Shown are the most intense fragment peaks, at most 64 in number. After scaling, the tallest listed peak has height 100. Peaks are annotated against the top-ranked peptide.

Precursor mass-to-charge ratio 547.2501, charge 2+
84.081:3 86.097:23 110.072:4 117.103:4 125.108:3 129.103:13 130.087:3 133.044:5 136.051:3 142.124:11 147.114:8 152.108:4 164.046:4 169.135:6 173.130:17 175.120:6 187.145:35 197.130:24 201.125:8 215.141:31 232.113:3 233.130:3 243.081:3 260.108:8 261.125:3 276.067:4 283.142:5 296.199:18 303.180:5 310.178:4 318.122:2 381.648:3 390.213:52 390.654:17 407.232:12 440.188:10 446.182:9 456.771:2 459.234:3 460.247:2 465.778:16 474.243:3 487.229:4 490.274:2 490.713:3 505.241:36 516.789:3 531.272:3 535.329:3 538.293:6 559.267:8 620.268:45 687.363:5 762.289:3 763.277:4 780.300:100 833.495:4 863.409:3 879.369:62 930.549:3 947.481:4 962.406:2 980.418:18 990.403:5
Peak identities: [(86.097, "immonium L/I"), (133.044, "immonium C(cam)"), (173.130, "internal TV-CO"), (175.120, "y(1)"), (187.145, "a(2)"), (197.130, "b(2)-H2O"), (201.125, "internal TV"), (215.141, "b(2)"), (232.113, "internal VC(cam)-CO"), (260.108, "internal VC(cam)"), (276.067, "internal C(cam)D"), (296.199, "b(3)-H2O"), (303.180, "y(3)"), (381.648, "y(7)-H2O++"), (390.213, "y(4)"), (390.654, "y(7)++"), (440.188, "y(8)++"), (474.243, "b(4)"), (487.229, "y(5)-H2O"), (490.713, "y(9)++"), (505.241, "y(5)"), (620.268, "y(6)"), (762.289, "y(7)-H2O"), (763.277, "y(7)-NH3"), (780.300, "y(7)"), (879.369, "y(8)"), (962.406, "y(9)-H2O"), (980.418, "y(9)")]
Candidates: {"LTVC(cam)DN(deam)SGAR": "99%"}
Mods: carbamidomethylation on C4 and deamidation on N6
Monoisotopic mass: 1092.4870 Da
Bond coverage: 8 of 9
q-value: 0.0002
From protein: Large ribosomal subunit protein uL14 (rplN, A0A0H5B628)
Residues: 8-17

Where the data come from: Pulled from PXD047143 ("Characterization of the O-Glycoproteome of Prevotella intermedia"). The biological material was derived from Prevotella intermedia ATCC 25611 = DSM 20706. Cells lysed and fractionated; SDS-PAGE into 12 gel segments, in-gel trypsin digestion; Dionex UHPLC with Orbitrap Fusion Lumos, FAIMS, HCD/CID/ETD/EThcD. Recorded for this sample: strain: ATCC 25611. Digestion protease: trypsin. Data were collected on Orbitrap Fusion Lumos.